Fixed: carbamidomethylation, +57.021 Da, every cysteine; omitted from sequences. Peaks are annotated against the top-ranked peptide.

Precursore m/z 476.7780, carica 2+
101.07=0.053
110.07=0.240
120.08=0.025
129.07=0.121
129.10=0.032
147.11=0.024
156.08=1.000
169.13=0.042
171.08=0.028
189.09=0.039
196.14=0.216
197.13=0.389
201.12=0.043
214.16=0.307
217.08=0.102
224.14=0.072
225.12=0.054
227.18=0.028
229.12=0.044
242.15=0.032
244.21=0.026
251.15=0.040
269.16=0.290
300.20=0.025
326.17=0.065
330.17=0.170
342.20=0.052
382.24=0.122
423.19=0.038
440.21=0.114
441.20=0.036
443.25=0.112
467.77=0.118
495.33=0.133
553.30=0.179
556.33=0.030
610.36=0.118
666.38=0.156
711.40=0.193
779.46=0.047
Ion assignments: y1 at 156.08; y2 at 269.16; y3 at 382.24; y4 at 495.33; y5 at 610.36; y6 at 711.40; b2 at 242.15; y2-H2O at 251.15; b2-H2O at 224.14; b2-NH3 at 225.12; b3-NH3 at 326.17; b4-H2O at 440.21; b4-NH3 at 441.20; b5-H2O at 553.30; b6-H2O at 666.38; b7-H2O at 779.46; a1 at 101.07; a2 at 214.16; p-H2O²⁺ at 467.77; internal-TD-CO at 189.09; internal-DL-CO at 201.12; internal-TD at 217.08; internal-LL at 227.18; internal-DL at 229.12; internal-ITD at 330.17; internal-DLL at 342.20; internal-ITDL at 443.25; imm(H) at 110.07
Best match: QITDLLLH [very high]
Precursor mass error: +2.6 ppm
Intensity explained: 80%
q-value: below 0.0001
Measured neutral mass: 951.541 Da
Residues the ladder does not order: Q1-I2

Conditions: Source species: Entamoeba histolytica HM-1:IMSS. Experimental condition: strain: HM-1:IMSS; material: trophozoites; genotype: HA-EhRacM overexpression; treatment: DSP crosslinking; medium: BIS medium; extract: anti-HA co-immunoprecipitation eluate. Digested with trypsin. The spectra were recorded on Orbitrap Fusion Lumos.